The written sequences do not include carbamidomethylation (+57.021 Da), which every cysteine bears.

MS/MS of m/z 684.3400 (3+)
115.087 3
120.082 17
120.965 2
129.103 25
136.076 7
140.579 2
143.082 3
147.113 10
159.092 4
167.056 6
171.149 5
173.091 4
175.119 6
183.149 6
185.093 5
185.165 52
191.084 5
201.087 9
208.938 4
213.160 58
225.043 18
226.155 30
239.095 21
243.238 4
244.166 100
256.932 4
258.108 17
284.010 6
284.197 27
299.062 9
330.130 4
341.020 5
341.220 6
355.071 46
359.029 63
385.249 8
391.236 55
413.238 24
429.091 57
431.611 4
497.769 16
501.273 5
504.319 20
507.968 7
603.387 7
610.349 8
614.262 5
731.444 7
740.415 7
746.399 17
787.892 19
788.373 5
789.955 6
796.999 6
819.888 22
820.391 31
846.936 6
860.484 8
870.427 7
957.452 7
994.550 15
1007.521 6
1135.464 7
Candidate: LVAEPSGSESSM(ox)EQVLFPK
P(correct): 99%
Mods: oxidation on M12
Formula: C89H143N21O32S
Calculated mass: 2049.9929 Da
Matched intensity: 58%
Bonds covered: 13 of 18
Source protein: Interferon regulatory factor 9 (IRF9, Q00978)
Position in protein: 243-261
Taxon: Homo sapiens
What each peak is:
- y(2), 244.17
- b(2), 213.16
- y(3), 391.24
- a(2), 185.17
- y(15) 2+ isotope, 820.39
- y(2)-H2O, 226.16
- b(3), 284.20
- y(1)-H2O, 129.10
- b(4), 413.24
- y(15) 2+, 819.89
- y(4), 504.32
- y(15)-CH4SO 2+, 787.89
- EQ internal, 258.11
- immonium F, 120.08
- y(1), 147.11
- AE internal, 201.09
- y(7), 860.48
- b(10), 957.45
- y(5), 603.39
- b(9), 870.43
- y(6), 731.44
- y(8), 1007.52
- QVL internal, 341.22
- PS internal, 185.09
- AE-CO internal, 173.09

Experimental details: Organism(s): Homo sapiens. The peptides come from proteins digested with trypsin. Fragmentation: HCD.